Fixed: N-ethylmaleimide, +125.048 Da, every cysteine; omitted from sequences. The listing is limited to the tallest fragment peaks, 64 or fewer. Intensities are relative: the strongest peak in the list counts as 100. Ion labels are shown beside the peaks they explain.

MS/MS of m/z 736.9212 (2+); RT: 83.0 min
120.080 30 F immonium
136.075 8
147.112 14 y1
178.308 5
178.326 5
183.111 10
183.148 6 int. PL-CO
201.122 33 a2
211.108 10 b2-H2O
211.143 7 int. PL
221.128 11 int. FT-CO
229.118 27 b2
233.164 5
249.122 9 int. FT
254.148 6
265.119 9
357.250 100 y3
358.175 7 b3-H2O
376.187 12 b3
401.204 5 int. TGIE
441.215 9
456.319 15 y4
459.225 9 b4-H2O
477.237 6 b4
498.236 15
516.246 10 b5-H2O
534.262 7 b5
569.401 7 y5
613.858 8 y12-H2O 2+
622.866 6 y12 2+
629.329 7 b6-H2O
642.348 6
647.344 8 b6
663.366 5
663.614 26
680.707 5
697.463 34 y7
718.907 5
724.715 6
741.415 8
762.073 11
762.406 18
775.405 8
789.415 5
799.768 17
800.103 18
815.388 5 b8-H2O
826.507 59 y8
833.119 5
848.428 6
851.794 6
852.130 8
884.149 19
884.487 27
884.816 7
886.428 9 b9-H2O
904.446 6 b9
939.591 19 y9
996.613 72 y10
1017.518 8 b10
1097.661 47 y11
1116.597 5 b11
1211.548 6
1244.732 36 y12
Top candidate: EVFTGIEGALVPLK (high)
PTMs: none
Chemical formula: C69H113N15O20
Calculated mass: 1471.8286 Da
Explained intensity: 69%
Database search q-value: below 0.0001
Specificity: one end was not made by the enzyme
Order not fixed by the main ion series: E1-V2, G8-A9, P12-L13

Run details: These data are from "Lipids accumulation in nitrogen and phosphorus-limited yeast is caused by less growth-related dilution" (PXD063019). Species in the dataset: Yarrowia lipolytica and Rhodotorula toruloides. Sample details: strain: IFO0880; material: cells; method: label-free data-dependent acquisition, Orbitrap Fusion Lumos. Enzyme: trypsin. Dissociation method: HCD.